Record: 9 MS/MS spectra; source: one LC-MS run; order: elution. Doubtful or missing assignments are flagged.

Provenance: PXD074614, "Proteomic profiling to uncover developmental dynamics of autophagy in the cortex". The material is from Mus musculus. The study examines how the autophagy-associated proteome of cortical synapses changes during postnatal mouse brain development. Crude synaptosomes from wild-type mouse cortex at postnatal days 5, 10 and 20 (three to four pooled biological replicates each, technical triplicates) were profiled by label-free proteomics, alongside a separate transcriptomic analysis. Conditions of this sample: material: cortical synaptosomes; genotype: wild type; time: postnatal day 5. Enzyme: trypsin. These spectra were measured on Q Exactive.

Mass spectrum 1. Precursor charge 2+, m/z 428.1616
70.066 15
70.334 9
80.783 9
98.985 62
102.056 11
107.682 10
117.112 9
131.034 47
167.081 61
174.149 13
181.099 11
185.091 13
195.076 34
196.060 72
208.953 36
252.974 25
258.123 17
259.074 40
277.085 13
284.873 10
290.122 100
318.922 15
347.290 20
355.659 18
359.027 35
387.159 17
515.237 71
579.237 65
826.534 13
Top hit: no peptide assigned

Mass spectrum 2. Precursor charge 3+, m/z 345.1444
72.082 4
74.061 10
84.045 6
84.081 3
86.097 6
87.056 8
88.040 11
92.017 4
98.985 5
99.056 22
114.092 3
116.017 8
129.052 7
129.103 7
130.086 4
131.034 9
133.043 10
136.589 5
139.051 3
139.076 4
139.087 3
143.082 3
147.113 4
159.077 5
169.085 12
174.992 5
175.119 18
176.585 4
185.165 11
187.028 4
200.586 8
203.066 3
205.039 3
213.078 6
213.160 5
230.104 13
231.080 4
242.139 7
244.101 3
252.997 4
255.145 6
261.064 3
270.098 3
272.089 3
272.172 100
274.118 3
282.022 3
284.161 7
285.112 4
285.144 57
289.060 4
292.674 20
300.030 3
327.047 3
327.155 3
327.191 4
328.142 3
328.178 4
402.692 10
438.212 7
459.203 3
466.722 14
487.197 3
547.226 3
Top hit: APC(cam)ASC(cam)PDR
Match confidence: 0.45
Not ruled out: APC(cam)ASC(cam)DPR [0.25]
Explained peaks, assuming the first: y1 175.119 | immonium D 88.040 | immonium C(cam) 133.043 | y4++ 274.118 | y4 547.226 | b5 487.197 | a5 459.203

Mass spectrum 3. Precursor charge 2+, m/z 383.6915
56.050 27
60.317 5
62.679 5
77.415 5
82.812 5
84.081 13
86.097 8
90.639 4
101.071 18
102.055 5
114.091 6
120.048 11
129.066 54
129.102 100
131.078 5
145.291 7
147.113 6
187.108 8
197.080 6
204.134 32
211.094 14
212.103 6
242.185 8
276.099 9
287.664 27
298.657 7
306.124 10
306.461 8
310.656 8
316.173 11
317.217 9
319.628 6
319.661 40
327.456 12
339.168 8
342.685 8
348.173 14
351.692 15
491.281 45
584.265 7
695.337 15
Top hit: AGM(ox)SSLKG
Match confidence: 0.99
Not ruled out: none
Explained peaks: b2 129.066 | y5 491.281 | y6++ 319.661 | y2 204.134 | y6-CH4SO++ 287.664 | a2 101.071 | y7 695.337 | precursor-CH4SO++ 351.692 | y7++ 348.173 | immonium K-NH3 84.081 | y7-CH4SO++ 316.173 | y3 317.217 | b3 276.099 | y6-H2O++ 310.656 | y2-NH3 187.108 | immonium L/I 86.097 | internal LK 242.185 | y7-H2O++ 339.168 | b3-CH4SO 212.103

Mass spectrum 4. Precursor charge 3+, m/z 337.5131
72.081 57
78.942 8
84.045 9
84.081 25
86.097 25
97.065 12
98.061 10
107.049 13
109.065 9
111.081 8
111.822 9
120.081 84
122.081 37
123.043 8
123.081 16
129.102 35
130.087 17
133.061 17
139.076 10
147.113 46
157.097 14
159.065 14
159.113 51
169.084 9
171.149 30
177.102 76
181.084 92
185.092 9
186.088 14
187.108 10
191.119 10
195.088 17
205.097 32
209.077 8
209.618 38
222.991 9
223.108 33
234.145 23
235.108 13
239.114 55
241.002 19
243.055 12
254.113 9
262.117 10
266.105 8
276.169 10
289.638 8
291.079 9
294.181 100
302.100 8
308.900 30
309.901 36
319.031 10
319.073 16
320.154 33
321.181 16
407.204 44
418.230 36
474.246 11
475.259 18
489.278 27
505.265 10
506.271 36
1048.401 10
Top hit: THPAVSPSSK
Match confidence: 0.99
Not ruled out: none
Explained peaks: immonium V 72.081 | b2 239.114 | y1 147.113 | b4 407.204 | y4++ 209.618 | b5 506.271 | y4 418.230 | y1-H2O 129.102 | immonium K-NH3 84.081 | y2 234.145 | y1-NH3 130.087 | y3 321.181 | y5 505.265

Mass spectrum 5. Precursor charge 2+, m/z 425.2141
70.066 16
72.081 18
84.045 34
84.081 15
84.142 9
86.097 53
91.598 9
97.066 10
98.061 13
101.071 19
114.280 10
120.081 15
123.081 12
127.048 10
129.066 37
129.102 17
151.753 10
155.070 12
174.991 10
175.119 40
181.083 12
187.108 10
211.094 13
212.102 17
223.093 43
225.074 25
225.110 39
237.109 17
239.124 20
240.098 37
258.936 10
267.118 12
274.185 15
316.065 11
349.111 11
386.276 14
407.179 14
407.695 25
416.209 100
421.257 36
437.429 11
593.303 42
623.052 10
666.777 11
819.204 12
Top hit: QQGDFVR
Match confidence: 0.60
Not ruled out: none
Explained peaks: precursor-H2O++ 416.209 | y5 593.303 | y1 175.119 | b2-NH3 240.098 | y3 421.257 | immonium Q-NH3 84.045 | a1 101.071 | immonium V 72.081 | y2 274.185 | immonium F 120.081

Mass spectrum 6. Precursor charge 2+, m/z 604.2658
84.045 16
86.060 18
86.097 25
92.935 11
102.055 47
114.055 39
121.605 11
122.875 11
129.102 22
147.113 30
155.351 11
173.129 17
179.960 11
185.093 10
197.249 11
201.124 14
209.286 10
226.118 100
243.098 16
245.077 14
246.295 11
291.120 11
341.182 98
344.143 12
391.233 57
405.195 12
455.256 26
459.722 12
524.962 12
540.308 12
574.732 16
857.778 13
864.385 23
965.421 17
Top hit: (ac)-AETNNEC(cam)SIK
Match confidence: 0.90
Not ruled out: none
Explained peaks: immonium E 102.055 | b1 114.055 | y1 147.113 | immonium L/I 86.097 | y7 864.385 | y1-H2O 129.102 | a1 86.060 | y8 965.421 | immonium E-H2O 84.045 | b2 243.098 | b3 344.143

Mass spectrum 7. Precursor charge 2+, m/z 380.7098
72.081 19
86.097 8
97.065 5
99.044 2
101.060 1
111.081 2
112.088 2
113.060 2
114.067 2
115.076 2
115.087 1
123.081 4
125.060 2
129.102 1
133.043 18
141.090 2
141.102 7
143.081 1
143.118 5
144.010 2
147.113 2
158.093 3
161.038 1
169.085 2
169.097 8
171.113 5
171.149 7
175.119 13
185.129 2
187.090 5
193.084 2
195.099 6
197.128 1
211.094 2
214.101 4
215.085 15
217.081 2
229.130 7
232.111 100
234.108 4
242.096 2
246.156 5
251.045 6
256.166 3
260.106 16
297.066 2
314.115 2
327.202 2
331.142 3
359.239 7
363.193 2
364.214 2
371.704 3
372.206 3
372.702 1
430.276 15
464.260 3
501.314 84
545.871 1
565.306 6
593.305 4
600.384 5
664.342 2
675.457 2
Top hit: C(cam)VAALAR
Match confidence: 0.99
Not ruled out: none
Explained peaks: a2 232.111 | y5 501.314 | immonium V 72.081 | a1 133.043 | b2 260.106 | y4 430.276 | y1 175.119 | immonium L/I 86.097 | y3 359.239 | y2-NH3 229.130 | y6 600.384 | internal VA-CO 143.118 | internal VA 171.113 | y2 246.156 | internal AAL 256.166 | precursor-H2O++ 371.704 | b3 331.142 | y1-NH3 158.093 | internal AALA 327.202 | b2-H2O 242.096 | immonium R-NH3 112.088 | internal AL 185.129 | internal AA 143.081 | internal AA-CO 115.087

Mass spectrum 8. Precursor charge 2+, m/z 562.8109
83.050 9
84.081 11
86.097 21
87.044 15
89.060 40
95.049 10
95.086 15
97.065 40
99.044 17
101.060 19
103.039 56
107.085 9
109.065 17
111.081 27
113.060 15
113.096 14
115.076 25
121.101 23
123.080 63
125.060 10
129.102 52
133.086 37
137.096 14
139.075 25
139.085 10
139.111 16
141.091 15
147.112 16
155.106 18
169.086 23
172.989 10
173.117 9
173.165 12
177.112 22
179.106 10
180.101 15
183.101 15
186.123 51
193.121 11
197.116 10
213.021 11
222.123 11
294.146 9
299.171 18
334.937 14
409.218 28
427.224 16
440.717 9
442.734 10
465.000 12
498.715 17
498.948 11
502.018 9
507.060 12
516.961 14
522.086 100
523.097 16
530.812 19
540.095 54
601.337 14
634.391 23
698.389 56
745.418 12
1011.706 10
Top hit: (ac)-AGKQPPPLM(ox)K
Match confidence: 0.85
Not ruled out: none
Explained peaks: y6 698.389 | y1-H2O 129.102 | b4-H2O 409.218 | y6-CH4SO 634.391 | immonium L/I 86.097 | precursor-CH4SO++ 530.812 | b3 299.171 | b4 427.224 | y1 147.112 | y5 601.337 | immonium K-NH3 84.081 | y2 294.146

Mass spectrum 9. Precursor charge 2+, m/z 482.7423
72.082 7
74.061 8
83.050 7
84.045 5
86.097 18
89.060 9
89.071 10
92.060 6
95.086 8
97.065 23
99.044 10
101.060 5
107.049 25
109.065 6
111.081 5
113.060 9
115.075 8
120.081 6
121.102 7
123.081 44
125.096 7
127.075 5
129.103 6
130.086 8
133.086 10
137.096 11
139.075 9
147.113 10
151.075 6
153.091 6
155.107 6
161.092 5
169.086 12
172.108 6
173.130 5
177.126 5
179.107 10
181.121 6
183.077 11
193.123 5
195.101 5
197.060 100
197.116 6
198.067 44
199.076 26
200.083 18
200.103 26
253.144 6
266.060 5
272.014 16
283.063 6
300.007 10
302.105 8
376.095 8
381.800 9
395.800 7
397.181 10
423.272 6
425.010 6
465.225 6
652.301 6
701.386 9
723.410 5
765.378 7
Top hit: AQLTEQM(ox)K
Match confidence: 0.90
Not ruled out: none
Explained peaks: b2 200.103 | immonium L/I 86.097 | b2-NH3 183.077 | y1 147.113 | y6-CH4SO 701.386 | y1-NH3 130.086 | immonium T 74.061 | y6 765.378 | y1-H2O 129.103 | y5 652.301 | a2 172.108 | immonium E-H2O 84.045